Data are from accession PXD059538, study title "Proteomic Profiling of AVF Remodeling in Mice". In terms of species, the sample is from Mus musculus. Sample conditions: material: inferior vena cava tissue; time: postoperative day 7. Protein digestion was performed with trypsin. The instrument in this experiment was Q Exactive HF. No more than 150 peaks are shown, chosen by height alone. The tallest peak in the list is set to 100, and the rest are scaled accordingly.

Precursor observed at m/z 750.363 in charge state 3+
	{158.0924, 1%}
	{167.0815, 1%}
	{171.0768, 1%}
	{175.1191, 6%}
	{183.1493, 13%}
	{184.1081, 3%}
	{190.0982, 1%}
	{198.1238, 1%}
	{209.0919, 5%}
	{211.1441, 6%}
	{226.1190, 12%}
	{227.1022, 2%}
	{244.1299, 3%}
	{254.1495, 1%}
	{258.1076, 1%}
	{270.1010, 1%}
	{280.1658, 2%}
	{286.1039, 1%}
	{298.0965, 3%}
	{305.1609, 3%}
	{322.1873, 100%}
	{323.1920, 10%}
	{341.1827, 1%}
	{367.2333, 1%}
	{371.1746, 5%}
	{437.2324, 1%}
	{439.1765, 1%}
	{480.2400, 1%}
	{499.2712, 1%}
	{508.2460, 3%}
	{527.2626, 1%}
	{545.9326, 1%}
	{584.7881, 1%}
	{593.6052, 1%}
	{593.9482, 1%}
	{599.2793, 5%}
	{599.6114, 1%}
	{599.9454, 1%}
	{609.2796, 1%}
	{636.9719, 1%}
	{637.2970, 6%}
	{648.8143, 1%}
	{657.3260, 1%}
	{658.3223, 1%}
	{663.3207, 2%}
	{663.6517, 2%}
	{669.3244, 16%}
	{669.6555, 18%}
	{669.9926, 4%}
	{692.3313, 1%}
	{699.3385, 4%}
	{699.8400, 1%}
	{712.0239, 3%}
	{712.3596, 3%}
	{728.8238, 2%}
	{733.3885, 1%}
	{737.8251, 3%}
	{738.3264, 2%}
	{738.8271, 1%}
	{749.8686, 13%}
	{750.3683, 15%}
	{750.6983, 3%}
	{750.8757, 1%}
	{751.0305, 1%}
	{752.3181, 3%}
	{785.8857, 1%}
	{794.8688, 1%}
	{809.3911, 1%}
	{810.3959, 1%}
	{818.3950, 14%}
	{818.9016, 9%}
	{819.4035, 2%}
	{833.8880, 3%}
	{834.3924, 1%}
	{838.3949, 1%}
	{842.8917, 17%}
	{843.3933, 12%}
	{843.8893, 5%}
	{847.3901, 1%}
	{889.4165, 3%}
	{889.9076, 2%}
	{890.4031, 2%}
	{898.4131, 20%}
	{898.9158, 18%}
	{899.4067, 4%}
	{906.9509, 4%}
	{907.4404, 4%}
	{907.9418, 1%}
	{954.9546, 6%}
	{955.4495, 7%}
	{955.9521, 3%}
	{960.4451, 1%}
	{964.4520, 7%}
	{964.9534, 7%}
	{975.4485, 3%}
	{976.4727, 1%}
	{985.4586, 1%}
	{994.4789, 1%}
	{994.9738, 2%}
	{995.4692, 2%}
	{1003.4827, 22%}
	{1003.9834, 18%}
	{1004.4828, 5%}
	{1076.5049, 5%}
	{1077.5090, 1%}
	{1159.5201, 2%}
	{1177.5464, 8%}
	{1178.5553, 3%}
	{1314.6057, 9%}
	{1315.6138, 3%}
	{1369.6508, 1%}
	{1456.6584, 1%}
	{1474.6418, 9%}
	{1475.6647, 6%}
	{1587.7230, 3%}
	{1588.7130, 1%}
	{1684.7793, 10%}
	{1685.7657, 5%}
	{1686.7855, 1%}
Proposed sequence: DKPIC(cam)HTTGAFLRDEADFR (99%)
Mods: carbamidomethylation on C5
Formula: C97H149N29O31S
Monoisotopic mass: 2248.0695 Da
Share of listed intensity explained: 68%
Bond coverage: 14 of 18
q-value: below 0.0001
Fragment assignments:
322.1873 y2
1003.4827 y17++
898.4131 y15++
1003.9834 y17++ 13C
898.9158 y15++ 13C
669.6555 y17+++ 13C
669.3244 y17+++
750.3683 prec+++
818.3950 y14++
183.1493 int PI-CO
226.1190 b2-H2O
323.1920 y2 13C
818.9016 y14++ 13C
955.4495 y16++ 13C
964.9534 b17++ 13C
964.4520 b17++
175.1191 y1
954.9546 y16++
637.2970 y5
211.1441 int PI
1004.4828 y17++ 13C2
371.1746 int PIC(cam)
699.3385 y12++
906.9509 b16++
669.9926 y17+++ 13C2
508.2460 y4
305.1609 y2-NH3
298.0965 int C(cam)H
244.1299 b2
712.3596 y18+++ 13C
712.0239 y18+++
750.6983 prec+++ 13C
955.9521 y16++ 13C2
752.3181 y6
889.4165 y15-H2O++
995.4692 y17-NH3++ 13C
819.4035 y14++ 13C2
994.9738 y17-NH3++
227.1022 b2-NH3
809.3911 y14-H2O++
751.0305 prec+++ 13C2
609.2796 int PIC(cam)HT
636.9719 y16+++
699.8400 y12++ 13C
648.8143 y11++
158.0924 y1-NH3
584.7881 y9++
341.1827 b3
994.4789 y17-H2O++
499.2712 int KPIC(cam)
270.1010 int C(cam)H-CO
437.2324 b4-NH3